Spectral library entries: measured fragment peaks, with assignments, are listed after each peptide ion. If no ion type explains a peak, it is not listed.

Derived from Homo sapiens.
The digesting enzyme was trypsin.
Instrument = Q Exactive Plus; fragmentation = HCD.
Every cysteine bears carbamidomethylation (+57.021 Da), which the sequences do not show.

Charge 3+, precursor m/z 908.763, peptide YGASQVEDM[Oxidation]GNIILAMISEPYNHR
101.07 207 immonium Q
104.05 99 immonium M
110.07 230 immonium H
136.08 443 immonium Y
175.12 451 y1
199.18 114 internal-II-CO
200.14 148 internal-QV-CO
201.12 135 internal-IS
216.10 183 internal-SQ
221.09 300 b2
227.18 123 internal-II
228.13 170 internal-QV
292.13 188 b3
343.67 111 y5++
361.15 122 b4-H2O
588.28 114 b6-H2O
686.34 999 y5
815.37 243 y6
902.41 892 y7
1015.50 460 y8
1109.56 114 y19++
1146.53 201 y9
1168.44 119 b11
1217.58 293 y10
1281.53 168 b12
1330.64 193 y11
1443.73 124 y12
Conf.: confident, 99%